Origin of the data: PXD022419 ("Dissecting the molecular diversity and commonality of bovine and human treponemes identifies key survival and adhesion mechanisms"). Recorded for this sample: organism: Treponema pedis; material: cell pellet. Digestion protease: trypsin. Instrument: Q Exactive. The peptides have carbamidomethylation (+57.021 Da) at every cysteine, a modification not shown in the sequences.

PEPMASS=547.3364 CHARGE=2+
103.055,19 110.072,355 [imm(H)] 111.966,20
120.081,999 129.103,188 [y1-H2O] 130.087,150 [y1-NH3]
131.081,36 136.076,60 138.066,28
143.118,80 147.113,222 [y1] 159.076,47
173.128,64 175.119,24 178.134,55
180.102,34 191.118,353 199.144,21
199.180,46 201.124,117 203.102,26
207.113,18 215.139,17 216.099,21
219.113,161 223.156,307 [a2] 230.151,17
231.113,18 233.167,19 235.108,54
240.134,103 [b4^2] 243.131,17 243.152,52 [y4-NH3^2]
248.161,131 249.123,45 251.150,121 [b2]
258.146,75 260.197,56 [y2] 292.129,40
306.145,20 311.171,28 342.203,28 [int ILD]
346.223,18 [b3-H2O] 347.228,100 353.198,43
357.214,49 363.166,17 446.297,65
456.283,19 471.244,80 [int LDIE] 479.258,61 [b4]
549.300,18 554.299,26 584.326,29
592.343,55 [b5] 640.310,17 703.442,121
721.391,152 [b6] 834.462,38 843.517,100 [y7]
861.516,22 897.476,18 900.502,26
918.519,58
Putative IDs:
#1 HILDIELLK (0.99)
PTMs: none
Formula: C51H88N12O14
Calculated monoisotopic mass: 1092.6543 Da
Precursor error: +3.6 ppm
Bonds covered: 6 of 8
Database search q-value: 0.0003
Source protein: Uncharacterized protein (TPE_2137, S6A4P2)
Location: 96-104
Stretches of unproven order: H1-I2, L3-D4